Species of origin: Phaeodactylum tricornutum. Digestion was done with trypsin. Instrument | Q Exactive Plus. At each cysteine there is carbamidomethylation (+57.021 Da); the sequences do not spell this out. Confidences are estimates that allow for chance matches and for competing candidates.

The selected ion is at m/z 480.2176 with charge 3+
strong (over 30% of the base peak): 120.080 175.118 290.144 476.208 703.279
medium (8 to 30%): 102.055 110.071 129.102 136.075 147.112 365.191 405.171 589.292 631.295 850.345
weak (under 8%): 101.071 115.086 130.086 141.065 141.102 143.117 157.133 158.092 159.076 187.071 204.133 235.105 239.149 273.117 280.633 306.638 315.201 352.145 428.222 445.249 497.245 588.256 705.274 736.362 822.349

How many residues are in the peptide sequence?
It contains 12 residues.

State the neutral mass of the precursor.
The calculation (m/z − 1.00728) × 3 returns 1437.631 Da.

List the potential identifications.
VRDGCDFIADDR - 99%

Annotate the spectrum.
175.12 y1+, 290.14 y2+, 405.17 y3+, 476.21 y4+, 589.29 y5+, 736.36 y6+, 428.22 b4+, 588.26 b5+, 703.28 b6+, 352.15 b6++, 850.35 b7+, 158.09 y1-NH3+, 273.12 y2-NH3+, 239.15 b2-NH3+, 120.08 b2-NH3++, 822.35 a7+, 159.08 int. AD-CO, 187.07 int. AD

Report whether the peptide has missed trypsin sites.
The missed-cleavage count is 1, with no cut after R2.

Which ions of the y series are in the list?
y1, y2, y3, y4, y5 and y6.

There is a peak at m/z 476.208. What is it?
Identity of m/z 476.208: y4+ - the last 4 residues (ADDR), charge 1+.

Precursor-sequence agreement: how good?
From the calculated m/z, 480.2175, an error of +0.2 ppm follows.